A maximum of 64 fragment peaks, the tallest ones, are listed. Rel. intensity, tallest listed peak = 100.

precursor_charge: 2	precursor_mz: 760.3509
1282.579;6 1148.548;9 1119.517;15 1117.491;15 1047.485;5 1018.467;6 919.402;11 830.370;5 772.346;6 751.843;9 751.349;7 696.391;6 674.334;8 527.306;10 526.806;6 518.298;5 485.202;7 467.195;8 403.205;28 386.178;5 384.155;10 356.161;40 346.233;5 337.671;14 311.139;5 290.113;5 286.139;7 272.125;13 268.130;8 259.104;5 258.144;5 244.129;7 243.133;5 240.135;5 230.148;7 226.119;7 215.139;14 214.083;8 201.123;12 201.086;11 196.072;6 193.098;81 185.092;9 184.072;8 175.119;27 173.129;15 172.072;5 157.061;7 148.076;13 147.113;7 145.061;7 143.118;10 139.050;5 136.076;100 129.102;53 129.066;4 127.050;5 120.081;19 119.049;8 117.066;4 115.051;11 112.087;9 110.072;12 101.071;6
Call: [+57.0215]-YYTVFDRDNNR
How sure: 75%
Next best: anything else [25%]
Peak identities:
m/z 112.09: imm(R-NH3)
m/z 120.08: imm(F)
m/z 136.08: imm(Y)
m/z 173.13: internal-TV-CO
m/z 175.12: y1
m/z 193.10: a1
m/z 201.12: internal-TV
m/z 337.67: y5²⁺
m/z 356.16: a2
m/z 384.16: b2
m/z 386.18: y3-NH3
m/z 403.21: y3
m/z 467.20: b3-H2O
m/z 485.20: b3
m/z 674.33: y5
m/z 751.35: prec-H2O²⁺
m/z 751.84: prec-NH3²⁺
m/z 919.40: y7-NH3
m/z 1018.47: y8-NH3
m/z 1117.49: b8
m/z 1119.52: y9-NH3
m/z 1282.58: y10-NH3

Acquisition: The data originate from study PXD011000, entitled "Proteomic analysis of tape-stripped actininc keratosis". The sample was sourced from Homo sapiens. The sample: material: skin stratum corneum (tape strip); clinical group: actinic keratosis lesion. Peptides were generated by digestion with trypsin. MS/MS on Q Exactive, fragmentation by HCD.